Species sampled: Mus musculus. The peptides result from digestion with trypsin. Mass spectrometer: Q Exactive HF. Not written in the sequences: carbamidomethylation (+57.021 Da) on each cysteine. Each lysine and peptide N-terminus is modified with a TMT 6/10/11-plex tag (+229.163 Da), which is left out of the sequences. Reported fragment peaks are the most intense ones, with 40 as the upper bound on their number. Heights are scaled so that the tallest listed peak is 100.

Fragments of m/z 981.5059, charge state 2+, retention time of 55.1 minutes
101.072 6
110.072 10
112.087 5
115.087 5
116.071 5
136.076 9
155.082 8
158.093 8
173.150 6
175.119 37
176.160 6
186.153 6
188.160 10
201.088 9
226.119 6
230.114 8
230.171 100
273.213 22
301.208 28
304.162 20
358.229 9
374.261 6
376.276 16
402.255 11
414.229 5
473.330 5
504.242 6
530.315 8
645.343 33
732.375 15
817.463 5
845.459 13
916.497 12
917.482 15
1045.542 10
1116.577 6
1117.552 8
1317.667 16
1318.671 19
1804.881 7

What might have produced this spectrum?
ATQDSLAEATQLAEER
Confidence: very strong, 99%

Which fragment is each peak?
Imm-Q (101.072), Imm-R-NH3 (112.087), y1-NH3 (158.093), y1 (175.119), AE internal (201.088), TQ internal (230.114), tag ion (230.171), a1 (273.213), b1 (301.208), y2 (304.162), a2 (374.261), b2 (402.255), y4 (504.242), b3 (530.315), b4 (645.343), b5 (732.375), a6 (817.463), b6 (845.459), b7 (916.497), b8 (1045.542), b9 (1116.577), y10 (1117.552), y12 (1317.667), y12 13C (1318.671)

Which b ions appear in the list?
b1, b2, b3, b4, b5, b6, b7, b8 and b9.

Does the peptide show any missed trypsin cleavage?
No missed sites.